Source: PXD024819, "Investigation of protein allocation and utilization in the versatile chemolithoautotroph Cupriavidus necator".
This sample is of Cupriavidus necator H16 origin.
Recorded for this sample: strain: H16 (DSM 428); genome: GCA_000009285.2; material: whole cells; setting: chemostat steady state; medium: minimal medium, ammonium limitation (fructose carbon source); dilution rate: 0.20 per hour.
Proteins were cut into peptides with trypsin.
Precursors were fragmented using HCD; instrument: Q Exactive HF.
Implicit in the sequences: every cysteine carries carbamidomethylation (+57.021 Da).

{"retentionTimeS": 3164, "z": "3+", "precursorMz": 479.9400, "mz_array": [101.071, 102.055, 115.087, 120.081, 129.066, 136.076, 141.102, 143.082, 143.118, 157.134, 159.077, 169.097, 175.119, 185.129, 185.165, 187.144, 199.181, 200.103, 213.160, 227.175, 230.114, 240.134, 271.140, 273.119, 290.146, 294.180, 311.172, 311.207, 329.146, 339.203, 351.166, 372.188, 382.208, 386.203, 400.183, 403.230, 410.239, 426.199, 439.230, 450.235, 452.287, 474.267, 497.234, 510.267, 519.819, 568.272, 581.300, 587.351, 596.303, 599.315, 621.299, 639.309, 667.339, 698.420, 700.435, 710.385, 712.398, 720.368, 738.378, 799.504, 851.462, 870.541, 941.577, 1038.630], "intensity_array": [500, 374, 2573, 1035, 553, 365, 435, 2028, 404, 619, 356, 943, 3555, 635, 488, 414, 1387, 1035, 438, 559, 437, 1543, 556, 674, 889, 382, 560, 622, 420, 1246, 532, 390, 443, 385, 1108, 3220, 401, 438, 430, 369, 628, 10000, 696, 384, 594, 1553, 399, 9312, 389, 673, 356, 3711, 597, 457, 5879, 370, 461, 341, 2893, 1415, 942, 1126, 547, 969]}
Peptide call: AAGAEPAAVLIALDR
Match probability: 99%
Chemical formula: C63H108N18O20; Calculated monoisotopic mass: 1436.7987 Da; Error: -0.4 ppm; Explained intensity: 87%; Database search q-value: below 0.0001; Measured neutral mass: 1436.798 Da
Assignments: int. AG-28 (101.07), imm E (102.06), a2 (115.09), int. AG (129.07), int. PA-28 (141.10), b2 (143.08), int. IA-28 (157.13), int. PA (169.10), y1 (175.12), int. IA (185.13), int. VL-28 (185.17), int. LI-28 (199.18), b3 (200.10), int. VL (213.16), int. LI (227.18), int. PAA (240.13), b4 (271.14), y2-17 (273.12), y2 (290.15), y5(2+) (294.18), int. AGAE (329.15), int. PAAV (339.20), a5 (372.19), y3-17 (386.20), b5 (400.18), y3 (403.23), int. PAAVL (452.29), y4 (474.27), b6 (497.23), y10(2+) (519.82), b7 (568.27), y5 (587.35), b8-18 (621.30), b8 (639.31), y6 (700.44), a9 (710.39), b9-18 (720.37), b9 (738.38), y7 (799.50), b10 (851.46), y8 (870.54), y9 (941.58), y10 (1038.63)